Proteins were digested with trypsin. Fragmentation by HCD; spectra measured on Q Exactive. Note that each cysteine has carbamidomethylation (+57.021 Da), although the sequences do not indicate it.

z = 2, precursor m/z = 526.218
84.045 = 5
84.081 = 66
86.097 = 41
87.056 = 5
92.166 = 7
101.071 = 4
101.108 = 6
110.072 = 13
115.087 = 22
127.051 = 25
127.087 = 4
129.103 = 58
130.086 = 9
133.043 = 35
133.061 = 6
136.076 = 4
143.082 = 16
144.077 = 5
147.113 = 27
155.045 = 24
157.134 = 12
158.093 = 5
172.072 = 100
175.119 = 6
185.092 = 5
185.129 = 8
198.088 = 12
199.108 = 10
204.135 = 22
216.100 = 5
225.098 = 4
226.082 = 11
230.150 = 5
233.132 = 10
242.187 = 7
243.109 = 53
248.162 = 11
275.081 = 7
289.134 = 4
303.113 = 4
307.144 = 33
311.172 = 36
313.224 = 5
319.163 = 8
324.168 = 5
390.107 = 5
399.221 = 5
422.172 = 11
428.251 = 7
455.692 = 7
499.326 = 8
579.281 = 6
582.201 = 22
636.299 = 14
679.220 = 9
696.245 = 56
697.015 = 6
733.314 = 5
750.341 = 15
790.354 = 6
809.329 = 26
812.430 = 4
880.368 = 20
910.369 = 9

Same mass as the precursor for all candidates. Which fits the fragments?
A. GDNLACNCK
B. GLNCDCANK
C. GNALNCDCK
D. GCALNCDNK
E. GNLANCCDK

C = GNALNCDCK.

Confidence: very high
Fragment matches:
immonium K-17	84.081
immonium L/I	86.097
immonium N	87.056
immonium K	101.108
y1-18	129.103
y1-17	130.086
immonium C(cam)	133.043
a2	144.077
y1	147.113
b2-17	155.045
AL-28 internal	157.134
b2	172.072
AL internal	185.129
b3-18	225.098
b3-17	226.082
b3	243.109
NC internal	275.081
y2-18	289.134
y2	307.144
NCD internal	390.107
y3	422.172
y4	582.201
y5-17	679.220
y5	696.245
y6	809.329
y7	880.368